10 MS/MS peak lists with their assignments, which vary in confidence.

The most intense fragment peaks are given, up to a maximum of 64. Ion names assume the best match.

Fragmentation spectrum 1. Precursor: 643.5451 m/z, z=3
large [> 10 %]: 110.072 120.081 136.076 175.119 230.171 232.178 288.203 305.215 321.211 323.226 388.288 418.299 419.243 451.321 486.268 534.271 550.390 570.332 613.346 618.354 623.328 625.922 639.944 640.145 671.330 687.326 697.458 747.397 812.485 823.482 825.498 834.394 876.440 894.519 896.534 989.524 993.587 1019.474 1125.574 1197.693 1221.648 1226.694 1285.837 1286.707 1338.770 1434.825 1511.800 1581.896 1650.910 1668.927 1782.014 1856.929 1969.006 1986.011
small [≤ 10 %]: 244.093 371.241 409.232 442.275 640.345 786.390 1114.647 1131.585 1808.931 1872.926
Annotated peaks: no ion series assigned
Rank 1: not identified

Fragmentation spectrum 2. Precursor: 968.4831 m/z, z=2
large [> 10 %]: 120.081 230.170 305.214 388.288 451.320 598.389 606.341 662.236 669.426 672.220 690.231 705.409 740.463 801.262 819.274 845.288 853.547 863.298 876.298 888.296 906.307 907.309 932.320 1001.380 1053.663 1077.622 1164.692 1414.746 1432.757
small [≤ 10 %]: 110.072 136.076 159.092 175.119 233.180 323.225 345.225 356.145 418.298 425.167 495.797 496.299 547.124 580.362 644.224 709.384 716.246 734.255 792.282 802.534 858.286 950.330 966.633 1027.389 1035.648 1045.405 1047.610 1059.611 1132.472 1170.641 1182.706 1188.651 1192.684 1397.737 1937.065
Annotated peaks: no ion series assigned
Rank 1: unknown

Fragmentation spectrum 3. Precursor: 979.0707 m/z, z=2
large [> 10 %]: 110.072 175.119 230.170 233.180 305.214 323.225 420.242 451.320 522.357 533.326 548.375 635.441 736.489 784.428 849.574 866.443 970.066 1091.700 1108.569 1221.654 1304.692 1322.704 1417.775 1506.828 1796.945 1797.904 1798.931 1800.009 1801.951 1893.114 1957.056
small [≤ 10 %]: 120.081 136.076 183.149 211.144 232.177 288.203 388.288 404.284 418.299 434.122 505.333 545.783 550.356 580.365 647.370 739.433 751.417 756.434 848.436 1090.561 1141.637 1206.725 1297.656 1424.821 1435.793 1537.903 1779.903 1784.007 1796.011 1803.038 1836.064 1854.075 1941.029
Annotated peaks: no ion series assigned
Rank 1: unidentified

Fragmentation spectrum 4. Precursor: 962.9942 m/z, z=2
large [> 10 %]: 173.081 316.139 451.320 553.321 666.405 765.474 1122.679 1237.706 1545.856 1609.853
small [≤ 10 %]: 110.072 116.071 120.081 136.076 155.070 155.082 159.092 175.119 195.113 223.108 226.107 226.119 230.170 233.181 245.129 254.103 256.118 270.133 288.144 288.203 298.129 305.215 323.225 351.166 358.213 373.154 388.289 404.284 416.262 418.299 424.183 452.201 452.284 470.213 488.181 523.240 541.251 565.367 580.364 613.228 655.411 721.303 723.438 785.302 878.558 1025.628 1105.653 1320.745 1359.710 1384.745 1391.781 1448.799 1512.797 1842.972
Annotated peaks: no ion series assigned
Rank 1: no peptide assigned

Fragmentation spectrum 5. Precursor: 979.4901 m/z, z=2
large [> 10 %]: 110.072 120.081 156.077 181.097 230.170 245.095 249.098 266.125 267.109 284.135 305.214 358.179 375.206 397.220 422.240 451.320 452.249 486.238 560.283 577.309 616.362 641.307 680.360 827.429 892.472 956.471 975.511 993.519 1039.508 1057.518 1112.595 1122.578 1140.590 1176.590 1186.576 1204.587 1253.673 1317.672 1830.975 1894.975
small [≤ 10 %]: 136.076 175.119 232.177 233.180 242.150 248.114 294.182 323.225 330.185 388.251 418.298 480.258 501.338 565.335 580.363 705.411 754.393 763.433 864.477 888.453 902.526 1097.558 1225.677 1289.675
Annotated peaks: no ion series assigned
Rank 1: no reliable match

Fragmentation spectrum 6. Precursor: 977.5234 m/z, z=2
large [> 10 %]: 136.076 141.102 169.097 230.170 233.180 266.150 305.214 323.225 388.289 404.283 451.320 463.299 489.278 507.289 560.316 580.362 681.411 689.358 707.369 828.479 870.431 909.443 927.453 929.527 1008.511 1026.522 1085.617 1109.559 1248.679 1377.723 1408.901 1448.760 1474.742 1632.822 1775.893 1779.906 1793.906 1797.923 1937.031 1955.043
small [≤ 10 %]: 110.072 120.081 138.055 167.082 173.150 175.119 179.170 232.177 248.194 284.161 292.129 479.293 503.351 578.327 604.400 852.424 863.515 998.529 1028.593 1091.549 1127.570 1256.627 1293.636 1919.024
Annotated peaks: no ion series assigned
Rank 1: no reliable match

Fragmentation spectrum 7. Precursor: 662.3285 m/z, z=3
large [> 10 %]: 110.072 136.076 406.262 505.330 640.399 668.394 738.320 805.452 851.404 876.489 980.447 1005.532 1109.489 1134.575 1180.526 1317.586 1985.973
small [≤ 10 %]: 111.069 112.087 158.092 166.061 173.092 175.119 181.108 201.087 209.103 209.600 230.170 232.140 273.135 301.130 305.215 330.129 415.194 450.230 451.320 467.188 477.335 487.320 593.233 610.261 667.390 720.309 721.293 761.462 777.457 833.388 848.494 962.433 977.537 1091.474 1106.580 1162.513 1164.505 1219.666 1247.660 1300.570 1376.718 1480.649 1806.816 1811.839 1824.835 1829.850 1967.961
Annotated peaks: no ion series assigned
Rank 1: not identified

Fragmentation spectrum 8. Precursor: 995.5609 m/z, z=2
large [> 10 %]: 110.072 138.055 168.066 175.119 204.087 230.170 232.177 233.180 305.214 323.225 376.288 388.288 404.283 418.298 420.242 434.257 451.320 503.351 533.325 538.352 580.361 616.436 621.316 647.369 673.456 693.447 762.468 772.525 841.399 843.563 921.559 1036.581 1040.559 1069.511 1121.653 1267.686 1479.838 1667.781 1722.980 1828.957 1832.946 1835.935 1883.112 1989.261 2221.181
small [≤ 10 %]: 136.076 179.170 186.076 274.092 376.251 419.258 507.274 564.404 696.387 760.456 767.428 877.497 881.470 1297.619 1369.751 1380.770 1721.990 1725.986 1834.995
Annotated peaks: no ion series assigned
Rank 1: not identified

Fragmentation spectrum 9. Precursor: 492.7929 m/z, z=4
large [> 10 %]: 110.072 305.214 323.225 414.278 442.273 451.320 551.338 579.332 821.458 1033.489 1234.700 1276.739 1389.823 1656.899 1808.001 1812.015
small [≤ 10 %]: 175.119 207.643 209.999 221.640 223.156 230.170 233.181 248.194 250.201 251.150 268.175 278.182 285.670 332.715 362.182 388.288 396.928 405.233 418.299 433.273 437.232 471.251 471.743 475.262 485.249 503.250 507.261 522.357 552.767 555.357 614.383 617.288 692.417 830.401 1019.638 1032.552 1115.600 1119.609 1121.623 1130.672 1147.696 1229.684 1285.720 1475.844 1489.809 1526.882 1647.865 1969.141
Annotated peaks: no ion series assigned
Rank 1: not identified

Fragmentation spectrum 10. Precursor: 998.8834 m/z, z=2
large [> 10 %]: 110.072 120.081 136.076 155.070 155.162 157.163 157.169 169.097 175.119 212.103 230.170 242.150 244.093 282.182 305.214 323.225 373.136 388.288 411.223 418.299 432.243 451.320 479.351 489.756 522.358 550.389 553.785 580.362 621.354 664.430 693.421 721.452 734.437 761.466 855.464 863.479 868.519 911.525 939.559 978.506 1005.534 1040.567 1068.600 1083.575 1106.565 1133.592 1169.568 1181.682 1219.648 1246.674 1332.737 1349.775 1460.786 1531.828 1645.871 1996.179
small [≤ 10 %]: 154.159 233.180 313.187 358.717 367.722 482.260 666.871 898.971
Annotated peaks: no ion series assigned
Rank 1: no confident match

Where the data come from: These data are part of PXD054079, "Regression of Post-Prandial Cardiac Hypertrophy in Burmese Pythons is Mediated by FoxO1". Sample species: Python bivittatus. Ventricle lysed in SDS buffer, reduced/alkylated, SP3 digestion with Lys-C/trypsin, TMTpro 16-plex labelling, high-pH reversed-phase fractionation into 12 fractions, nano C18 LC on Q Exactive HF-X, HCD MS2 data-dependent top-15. The protease here was trypsin. Measurements were performed with Q Exactive HF-X as the instrument. Charge deconvolution was applied to those fragments whose charge was readable.